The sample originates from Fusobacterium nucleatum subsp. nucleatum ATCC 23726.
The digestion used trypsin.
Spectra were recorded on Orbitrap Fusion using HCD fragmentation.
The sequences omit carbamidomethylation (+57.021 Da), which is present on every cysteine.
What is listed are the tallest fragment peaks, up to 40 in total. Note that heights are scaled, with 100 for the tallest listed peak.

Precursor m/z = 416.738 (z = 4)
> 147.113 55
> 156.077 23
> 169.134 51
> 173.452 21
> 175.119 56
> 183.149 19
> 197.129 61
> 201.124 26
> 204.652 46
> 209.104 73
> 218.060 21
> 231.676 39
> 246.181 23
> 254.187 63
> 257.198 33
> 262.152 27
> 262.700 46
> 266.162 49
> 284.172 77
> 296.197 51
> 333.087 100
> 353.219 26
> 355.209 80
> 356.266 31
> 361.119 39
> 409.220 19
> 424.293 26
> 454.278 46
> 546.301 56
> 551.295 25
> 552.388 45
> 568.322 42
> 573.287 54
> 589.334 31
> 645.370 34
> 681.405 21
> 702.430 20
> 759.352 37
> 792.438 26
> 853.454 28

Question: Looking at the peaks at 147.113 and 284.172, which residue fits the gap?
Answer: The difference is 137.059, which corresponds to histidine (H), residue mass 137.059.

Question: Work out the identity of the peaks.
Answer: 147.113 y1; 284.172 y2; 355.209 y3; 454.278 y4; 568.322 y5; 681.405 y6; 853.454 y8; 257.198 b2; 552.388 b5; 266.162 y2-H2O; 551.295 y5-NH3; 296.197 int(PVV); 333.087 int(CGD); 424.293 int(KPVV)

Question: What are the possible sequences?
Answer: KKPVVVCGDLNVAHK
Confidence in the match: near certain
Not ruled out: none in contention

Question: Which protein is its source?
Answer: Exodeoxyribonuclease III (xth, D5RE30), residues 136 to 150.

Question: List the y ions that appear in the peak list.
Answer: y1, y2, y3, y4, y5, y6 and y8.

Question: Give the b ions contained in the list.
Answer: b2 and b5.

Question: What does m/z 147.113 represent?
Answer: m/z 147.113 represents y1, namely the last residue (K), charge 1+.